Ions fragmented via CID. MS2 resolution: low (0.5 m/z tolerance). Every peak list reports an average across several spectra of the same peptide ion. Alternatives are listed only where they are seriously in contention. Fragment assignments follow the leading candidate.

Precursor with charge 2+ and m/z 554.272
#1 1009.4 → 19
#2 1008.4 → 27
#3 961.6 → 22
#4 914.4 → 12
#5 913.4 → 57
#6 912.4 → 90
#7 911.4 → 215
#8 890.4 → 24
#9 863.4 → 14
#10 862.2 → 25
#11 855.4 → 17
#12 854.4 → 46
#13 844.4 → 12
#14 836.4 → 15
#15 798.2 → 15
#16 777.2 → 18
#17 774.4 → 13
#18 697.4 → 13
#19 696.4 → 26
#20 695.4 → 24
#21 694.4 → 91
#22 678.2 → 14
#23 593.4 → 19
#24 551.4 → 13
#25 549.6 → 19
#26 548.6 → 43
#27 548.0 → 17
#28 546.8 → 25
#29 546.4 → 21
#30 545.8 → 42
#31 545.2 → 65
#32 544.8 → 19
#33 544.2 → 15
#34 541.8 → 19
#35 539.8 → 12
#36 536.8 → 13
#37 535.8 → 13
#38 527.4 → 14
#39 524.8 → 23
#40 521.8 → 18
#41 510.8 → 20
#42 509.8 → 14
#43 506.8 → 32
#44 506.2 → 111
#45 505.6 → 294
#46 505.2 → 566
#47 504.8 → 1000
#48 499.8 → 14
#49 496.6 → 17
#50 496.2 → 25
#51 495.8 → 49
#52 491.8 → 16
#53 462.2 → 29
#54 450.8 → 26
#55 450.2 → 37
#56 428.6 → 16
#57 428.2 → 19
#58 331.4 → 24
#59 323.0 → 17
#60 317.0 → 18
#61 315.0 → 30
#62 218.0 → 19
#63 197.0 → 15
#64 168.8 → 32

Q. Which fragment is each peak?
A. 331.4 = y3, 462.2 = y4, 495.8 = y9-H2O^2, 504.8 = y9^2, 694.4 = y6, 695.4 = y6+i, 854.4 = y7, 855.4 = y7+i, 890.4 = b8, 911.4 = y8, 912.4 = y8+i, 1008.4 = y9, 1009.4 = y9+i

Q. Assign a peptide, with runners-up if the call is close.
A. VPGC[Carbamidomethyl]TMMLAK
Estimated confidence: near certain, 99%

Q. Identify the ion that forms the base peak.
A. m/z: 504.8 | Ion: y9^2 | Description: the last 9 residues (PGCTMMLAK), charge 2+

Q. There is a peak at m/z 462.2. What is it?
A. For m/z 462.2, the assignment is y4: the last 4 residues (MLAK), charge 1+.

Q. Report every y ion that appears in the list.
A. y3, y4, y6, y7, y8 and y9.

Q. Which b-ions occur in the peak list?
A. b8.